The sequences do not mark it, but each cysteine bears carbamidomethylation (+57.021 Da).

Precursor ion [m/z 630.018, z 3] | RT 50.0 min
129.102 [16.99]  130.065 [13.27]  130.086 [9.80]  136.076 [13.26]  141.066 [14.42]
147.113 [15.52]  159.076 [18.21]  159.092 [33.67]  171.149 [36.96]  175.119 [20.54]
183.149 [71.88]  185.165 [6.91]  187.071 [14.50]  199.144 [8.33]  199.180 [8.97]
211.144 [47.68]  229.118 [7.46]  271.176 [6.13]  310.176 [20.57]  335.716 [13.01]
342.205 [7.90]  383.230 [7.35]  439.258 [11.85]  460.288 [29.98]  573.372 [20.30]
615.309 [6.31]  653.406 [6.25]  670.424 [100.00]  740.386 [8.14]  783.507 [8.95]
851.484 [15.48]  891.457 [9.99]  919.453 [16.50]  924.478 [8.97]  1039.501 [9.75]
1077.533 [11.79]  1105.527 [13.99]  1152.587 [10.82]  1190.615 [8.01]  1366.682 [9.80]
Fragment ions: 159.08 -> a2, 159.09 -> immonium W, 175.12 -> y1, 183.15 -> LP-CO internal, 187.07 -> b2, 211.14 -> LP internal, 271.18 -> y2-NH3, 335.72 -> y6++, 383.23 -> PLTA internal, 460.29 -> y4, 573.37 -> y5, 670.42 -> y6, 783.51 -> y7, 851.48 -> y15++, 891.46 -> a9, 919.45 -> b9, 1077.53 -> a10, 1105.53 -> b10
Peptide matches: {"GESSTSRTLWLPLTALR": 0.90}
Elemental formula: C83H138N24O26
Matched intensity: 64%
Backbone bonds with an ion: 7 of 16
Residues whose order the peaks leave open: G1-E2, S3-L9, T14-L16

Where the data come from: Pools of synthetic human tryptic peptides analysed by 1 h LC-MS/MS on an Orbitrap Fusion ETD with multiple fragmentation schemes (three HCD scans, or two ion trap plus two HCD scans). Sample conditions: run type: standard. The experiment used HCD for fragmentation. Origin: chemical peptide synthesis.